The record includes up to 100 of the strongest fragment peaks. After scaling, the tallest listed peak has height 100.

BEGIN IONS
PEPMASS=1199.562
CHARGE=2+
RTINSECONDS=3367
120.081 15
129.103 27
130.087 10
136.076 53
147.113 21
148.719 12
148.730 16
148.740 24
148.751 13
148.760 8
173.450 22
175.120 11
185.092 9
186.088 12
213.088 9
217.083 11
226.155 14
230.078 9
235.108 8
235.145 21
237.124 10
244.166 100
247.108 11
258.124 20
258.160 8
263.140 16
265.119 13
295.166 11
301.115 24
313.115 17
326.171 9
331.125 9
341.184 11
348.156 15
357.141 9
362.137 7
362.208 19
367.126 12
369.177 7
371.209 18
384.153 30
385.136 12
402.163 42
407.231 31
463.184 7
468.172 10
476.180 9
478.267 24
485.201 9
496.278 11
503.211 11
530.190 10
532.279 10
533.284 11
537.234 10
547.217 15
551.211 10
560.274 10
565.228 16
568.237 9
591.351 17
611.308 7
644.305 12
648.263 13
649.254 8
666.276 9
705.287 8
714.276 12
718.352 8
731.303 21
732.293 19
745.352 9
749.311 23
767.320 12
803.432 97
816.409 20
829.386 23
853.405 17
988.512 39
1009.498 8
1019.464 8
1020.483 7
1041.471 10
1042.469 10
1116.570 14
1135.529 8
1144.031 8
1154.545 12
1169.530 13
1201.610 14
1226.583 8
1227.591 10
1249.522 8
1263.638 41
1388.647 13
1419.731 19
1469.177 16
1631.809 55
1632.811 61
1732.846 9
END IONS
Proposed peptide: ANDTYTTPN(+0.98)GVFQGQPDIAYPK
How sure: 98%
Modifications: deamidation on N9
Chemical formula: C107H156N26O37
Matched intensity: 61%
Backbone bonds with an ion: 16 of 21
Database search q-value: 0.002
Precursor neutral mass: 2397.109 Da
Assignments: 147.11 y1, 244.17 y2, 407.23 y3, 478.27 y4, 591.35 y5, 803.43 y7, 988.51 y9, 1116.57 y10, 1263.64 y11, 1419.73 y13, 1631.81 y15, 816.41 y15++, 1732.85 y16, 186.09 b2, 301.12 b3, 402.16 b4, 565.23 b5, 666.28 b6, 767.32 b7, 129.10 y1-H2O, 130.09 y1-NH3, 226.16 y2-H2O, 384.15 b4-H2O, 385.14 b4-NH3, 547.22 b5-H2O, 648.26 b6-H2O, 649.25 b6-NH3, 749.31 b7-H2O, 537.23 a5, 185.09 int. PN(+0.98)-CO, 213.09 int. PN(+0.98), 217.08 int. DT, 230.08 int. ND, 235.11 int. AY, 237.12 int. TY-CO, 247.11 int. TY-H2O, 265.12 int. TY, 313.12 int. NDT-H2O, 326.17 int. PDI, 331.13 int. NDT, 369.18 int. PN(+0.98)GV, 560.27 int. PDIAY, 644.31 int. PN(+0.98)GVFQ, 120.08 imm(F), 136.08 imm(Y), 1632.81 y15 M+1

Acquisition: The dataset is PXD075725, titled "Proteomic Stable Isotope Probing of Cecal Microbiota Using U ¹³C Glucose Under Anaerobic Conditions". Proteins extracted from anaerobic cultures, FASP trypsin digestion (30 kDa filters), desalted; 1 µg peptides on XSelect CSH C18 nanoLC, 90 min gradient, Orbitrap Fusion DDA, HCD MS2 at 30,000 resolution, 5 m/z isolation window. Sample conditions: organism: mouse cecal microbiota; treatment: 100% U-13C glucose labelling; medium: deoxygenated M9 medium with 0.3 g/L sodium thioglycolate; setting: anaerobic incubation. Protein digestion was performed with trypsin. Instrument and fragmentation method: Orbitrap Fusion Lumos, HCD.